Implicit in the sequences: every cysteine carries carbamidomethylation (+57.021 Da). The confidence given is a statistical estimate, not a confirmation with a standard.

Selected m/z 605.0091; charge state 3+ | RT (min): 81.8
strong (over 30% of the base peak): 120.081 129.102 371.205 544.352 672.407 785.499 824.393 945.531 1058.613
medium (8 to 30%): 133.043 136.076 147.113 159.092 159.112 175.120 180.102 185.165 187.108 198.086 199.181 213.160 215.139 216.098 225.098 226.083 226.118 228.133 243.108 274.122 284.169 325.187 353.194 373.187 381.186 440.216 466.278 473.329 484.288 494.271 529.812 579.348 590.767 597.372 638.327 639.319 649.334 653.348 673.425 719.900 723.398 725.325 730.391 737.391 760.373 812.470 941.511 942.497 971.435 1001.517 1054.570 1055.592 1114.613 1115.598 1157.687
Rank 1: QNLNSVVICLQALGRK
Estimated confidence: very high, 99%
Monoisotopic mass: 1812.0040 Da
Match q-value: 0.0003
Precursor neutral mass: 1812.005 Da
Peak annotations:
mz,ion
147.11,y1
544.35,y5
672.41,y6
785.50,y7
945.53,y8
1058.61,y9
529.81,y9^2
1157.69,y10
579.35,y10^2
243.11,b2
129.10,y1-H2O
225.10,b2-H2O
226.08,b2-NH3
638.33,b6-H2O
639.32,b6-NH3
737.39,b7-H2O
133.04,Imm-C(cam)

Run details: Protease: trypsin. Mass spectrometer: Q Exactive HF.